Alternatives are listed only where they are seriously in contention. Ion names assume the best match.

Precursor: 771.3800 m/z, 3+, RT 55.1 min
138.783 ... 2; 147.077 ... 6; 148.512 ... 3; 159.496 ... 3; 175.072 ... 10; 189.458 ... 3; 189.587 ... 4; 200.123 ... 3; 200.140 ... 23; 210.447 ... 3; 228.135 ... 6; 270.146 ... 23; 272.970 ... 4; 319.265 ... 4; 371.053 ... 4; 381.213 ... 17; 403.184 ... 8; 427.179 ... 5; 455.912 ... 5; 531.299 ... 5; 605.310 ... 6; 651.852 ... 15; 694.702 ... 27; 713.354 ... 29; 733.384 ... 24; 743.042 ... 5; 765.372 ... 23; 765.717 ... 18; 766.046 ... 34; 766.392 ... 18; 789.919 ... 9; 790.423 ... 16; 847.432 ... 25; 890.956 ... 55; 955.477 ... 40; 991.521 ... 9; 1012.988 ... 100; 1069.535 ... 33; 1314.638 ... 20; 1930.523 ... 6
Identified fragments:
y(6): 531.299
y(13) 2+: 651.852
y(14) 2+ +Y: 733.384
y(15) 2+ +L: 789.919
y(16) 2+ +D: 847.432
y(17) 2+ +S: 890.956
y(18) 2+ +E: 955.477
y(19) 2+ +D: 1012.988
y(20) 2+ +L: 1069.535
y(20) 3+: 713.354
b(2) +SS: 175.072
b(4) +LD: 403.184
y(8)-NH3: 790.423
b(3)-H2O: 270.146
a(2): 147.077
prec-H2O 3+: 765.372
internal LGG: 228.135
Proposed peptides: {"SSLDESDLYSLAHSYLGGGGRK": "90%"}
Calculated mass: 2311.1081 Da
Intensity explained: 65%
Cleavages seen: 9 of 21
Organism: Homo sapiens
Stretches of unproven order: S10-L16, G17-K22

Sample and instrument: Organism: Homo sapiens. For these spectra the fragmentation method was HCD.